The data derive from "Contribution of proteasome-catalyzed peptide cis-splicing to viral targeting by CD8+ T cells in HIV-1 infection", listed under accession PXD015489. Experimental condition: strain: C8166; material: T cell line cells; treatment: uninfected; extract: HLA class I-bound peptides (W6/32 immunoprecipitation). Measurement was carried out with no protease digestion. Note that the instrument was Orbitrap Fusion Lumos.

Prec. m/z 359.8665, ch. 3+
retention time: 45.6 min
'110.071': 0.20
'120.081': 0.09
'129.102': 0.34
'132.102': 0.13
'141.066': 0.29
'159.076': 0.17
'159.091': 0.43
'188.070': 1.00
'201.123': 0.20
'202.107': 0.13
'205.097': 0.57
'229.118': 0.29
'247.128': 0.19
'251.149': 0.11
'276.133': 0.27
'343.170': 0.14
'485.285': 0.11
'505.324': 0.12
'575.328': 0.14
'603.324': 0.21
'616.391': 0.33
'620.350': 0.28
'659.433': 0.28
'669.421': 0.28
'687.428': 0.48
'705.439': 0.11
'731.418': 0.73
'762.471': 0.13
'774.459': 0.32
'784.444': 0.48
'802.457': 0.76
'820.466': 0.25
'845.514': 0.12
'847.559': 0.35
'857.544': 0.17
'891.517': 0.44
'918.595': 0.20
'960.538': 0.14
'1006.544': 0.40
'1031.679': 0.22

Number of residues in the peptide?
The peptide is 9 residues long.

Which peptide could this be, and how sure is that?
DARIFKAWA
Assignment confidence: 0.85
Close rivals: another sequence or form 0.15

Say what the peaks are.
[(802.457, "b7"), (731.418, "b6"), (784.444, "b7-H2O"), (891.517, "y7"), (159.091, "Imm-W"), (774.459, "a7"), (276.133, "y2"), (603.324, "b5"), (159.076, "a2"), (343.170, "b3"), (575.328, "a5"), (120.081, "Imm-F")]